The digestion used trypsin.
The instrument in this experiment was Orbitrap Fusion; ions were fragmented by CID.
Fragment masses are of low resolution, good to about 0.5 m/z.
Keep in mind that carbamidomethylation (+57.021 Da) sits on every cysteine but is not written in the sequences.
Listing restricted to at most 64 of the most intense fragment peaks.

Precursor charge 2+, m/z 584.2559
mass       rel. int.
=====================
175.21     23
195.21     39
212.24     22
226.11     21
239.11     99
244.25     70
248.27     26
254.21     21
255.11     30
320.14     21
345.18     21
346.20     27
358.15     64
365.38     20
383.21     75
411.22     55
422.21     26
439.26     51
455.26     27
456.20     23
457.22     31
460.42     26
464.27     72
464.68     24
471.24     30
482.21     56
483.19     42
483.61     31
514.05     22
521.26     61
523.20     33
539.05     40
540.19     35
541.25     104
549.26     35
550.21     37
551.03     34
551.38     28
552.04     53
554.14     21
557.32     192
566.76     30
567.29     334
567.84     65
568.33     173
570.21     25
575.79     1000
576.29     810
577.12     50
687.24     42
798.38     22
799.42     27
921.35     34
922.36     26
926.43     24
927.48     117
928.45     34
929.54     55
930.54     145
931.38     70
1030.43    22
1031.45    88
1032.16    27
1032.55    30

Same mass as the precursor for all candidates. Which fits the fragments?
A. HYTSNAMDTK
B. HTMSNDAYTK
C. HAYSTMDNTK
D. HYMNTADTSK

Pick B, HTMSNDAYTK. Count the b and y ions that match: 4 for A, 9 for B, 4 for C and 2 for D.

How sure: 0.99
Peak assignments: 239.11 is b2, 248.27 is y2, 411.22 is y3, 439.26 is b4-H2O, 457.22 is b4, 464.27 is y4-H2O, 482.21 is y4, 554.14 is b5-NH3, 798.38 is y7, 929.54 is y8, 1030.43 is y9